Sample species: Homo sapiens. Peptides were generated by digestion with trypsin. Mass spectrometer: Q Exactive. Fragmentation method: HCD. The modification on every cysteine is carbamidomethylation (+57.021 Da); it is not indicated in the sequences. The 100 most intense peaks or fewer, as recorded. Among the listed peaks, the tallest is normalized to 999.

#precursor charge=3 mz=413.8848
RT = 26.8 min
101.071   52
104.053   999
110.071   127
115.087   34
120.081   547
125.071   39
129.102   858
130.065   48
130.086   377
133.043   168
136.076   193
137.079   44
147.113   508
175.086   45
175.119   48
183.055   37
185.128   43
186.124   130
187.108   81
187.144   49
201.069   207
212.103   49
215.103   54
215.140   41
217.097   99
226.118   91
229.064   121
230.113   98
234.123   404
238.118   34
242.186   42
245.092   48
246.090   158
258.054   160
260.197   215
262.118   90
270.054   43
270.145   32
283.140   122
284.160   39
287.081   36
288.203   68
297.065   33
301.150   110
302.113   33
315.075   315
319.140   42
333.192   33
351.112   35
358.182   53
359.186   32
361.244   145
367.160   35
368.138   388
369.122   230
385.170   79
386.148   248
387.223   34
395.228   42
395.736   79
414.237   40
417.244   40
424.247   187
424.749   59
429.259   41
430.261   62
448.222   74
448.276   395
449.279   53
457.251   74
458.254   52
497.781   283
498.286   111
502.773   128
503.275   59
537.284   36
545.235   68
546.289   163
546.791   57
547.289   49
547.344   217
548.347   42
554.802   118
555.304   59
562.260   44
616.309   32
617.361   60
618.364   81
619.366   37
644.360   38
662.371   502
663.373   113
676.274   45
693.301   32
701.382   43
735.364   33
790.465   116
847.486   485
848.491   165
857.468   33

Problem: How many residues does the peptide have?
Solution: 11 amino acid residues.

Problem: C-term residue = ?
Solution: Lysine (K)

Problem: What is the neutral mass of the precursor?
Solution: Applying (m/z − 1.00728) × 3 yields 1238.633 Da.

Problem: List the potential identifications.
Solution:
* MNFGKDVSTLK (confident, 99%)

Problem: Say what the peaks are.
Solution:
104.05 immonium M
120.08 immonium F
129.10 y1-H2O
130.09 y1-NH3
147.11 y1
186.12 internal GK
187.11 internal VS
187.14 internal TL-CO
215.10 internal DV
215.14 internal TL
229.06 b2-NH3
234.12 internal NF-CO
242.19 y2-H2O
246.09 b2
260.20 y2
262.12 internal NF
301.15 internal GKD
319.14 internal NFG
333.19 internal FGK
361.24 y3
387.22 y7-NH3(2+)
395.74 y7(2+)
424.25 y8(2+)
424.75 y8(2+) isotope
430.26 y4-H2O
448.22 internal FGKD
448.28 y4
449.28 y4 isotope
497.78 y9(2+)
498.29 y9(2+) isotope
546.29 y10-NH3(2+)
546.79 y10-NH3(2+) isotope
547.29 y10-NH3(2+) 2nd isotope
547.34 y5
548.35 y5 isotope
554.80 y10(2+)
555.30 y10(2+) isotope
644.36 y6-H2O
662.37 y6
663.37 y6 isotope
676.27 b6-NH3
693.30 b6
790.47 y7
847.49 y8
848.49 y8 isotope
Further peaks fit a co-eluting peptide: SRNVYSLEIR [z=3] - y1 175.12, y2 288.20, b3 358.18, y3 417.24, b4 457.25, y5 617.36